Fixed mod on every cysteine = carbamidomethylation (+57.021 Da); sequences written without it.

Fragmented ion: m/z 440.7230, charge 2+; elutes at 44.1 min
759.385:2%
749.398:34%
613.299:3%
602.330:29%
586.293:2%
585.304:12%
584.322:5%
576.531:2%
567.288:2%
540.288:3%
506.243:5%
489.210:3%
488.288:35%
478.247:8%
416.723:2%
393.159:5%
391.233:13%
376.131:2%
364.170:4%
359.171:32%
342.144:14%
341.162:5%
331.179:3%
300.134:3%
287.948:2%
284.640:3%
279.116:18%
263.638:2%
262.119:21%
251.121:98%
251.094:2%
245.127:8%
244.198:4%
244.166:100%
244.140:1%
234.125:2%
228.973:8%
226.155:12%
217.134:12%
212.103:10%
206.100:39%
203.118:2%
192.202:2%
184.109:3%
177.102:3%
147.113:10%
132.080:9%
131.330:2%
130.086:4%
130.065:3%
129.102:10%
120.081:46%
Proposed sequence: MFNPFPK
Confidence: near certain
Alternatives: n/a
Modified residues: none | Molecular formula: C43H61N9O9S | Matched intensity: 79% | Bond coverage: 6 of 6 | Residues the ladder does not order: none
Labelled peaks:
ion	m/z
immonium F	120.081
y1-H2O	129.102
y1-NH3	130.086
y1	147.113
internal NP-CO	184.109
internal NP	212.103
internal PF-CO	217.134
y2-H2O	226.155
internal FN-CO	234.125
y2	244.166
internal PF	245.127
a2	251.121
internal FN	262.119
b2	279.116
internal FNP	359.171
b3-NH3	376.131
y3	391.233
b3	393.159
y4	488.288
internal FNPF	506.243
y5-NH3	585.304
y5	602.330
y6	749.398

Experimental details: Sample conditions: organism: Metallosphaera javensis; material: whole cells; treatment: none (host monoculture). Digestion was done with trypsin. Precursors were fragmented using HCD; instrument: Orbitrap Exploris 480.